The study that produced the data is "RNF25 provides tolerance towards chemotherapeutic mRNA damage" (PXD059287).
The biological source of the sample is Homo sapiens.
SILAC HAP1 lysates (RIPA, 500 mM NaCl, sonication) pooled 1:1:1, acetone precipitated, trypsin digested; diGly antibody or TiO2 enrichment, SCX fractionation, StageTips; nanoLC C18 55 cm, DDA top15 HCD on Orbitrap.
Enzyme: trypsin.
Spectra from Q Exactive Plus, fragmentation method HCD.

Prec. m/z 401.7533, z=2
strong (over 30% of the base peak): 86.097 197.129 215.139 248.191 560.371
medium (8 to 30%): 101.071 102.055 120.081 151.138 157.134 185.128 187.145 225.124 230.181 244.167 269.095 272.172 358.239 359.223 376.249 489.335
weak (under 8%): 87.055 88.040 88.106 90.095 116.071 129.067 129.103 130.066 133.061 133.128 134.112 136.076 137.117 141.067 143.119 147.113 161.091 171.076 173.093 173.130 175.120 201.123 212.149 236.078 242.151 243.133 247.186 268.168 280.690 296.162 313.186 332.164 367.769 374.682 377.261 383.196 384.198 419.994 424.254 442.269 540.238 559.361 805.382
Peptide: ELALQPK[+4.0251]
ID confidence: confident
Modifications: a SILAC label on K7
Molecular formula: C36H59[2H]4N9O11
Mass error: +2.8 ppm
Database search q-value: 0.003
Residues whose order the peaks leave open: E1-L2
Annotation: 86.097 L/I immonium, 101.071 Q immonium, 102.055 a1, 133.128 y1-18, 134.112 y1-17, 151.138 y1, 157.134 internal LA-28, 185.128 internal LA, 215.139 a2, 225.124 b2-18, 230.181 y2-18, 242.151 internal LQ, 243.133 b2, 248.191 y2, 272.172 y5-17(2+), 280.690 y5(2+), 296.162 b3-18, 313.186 internal ALQ, 358.239 y3-18, 359.223 y3-17, 376.249 y3, 489.335 y4, 560.371 y5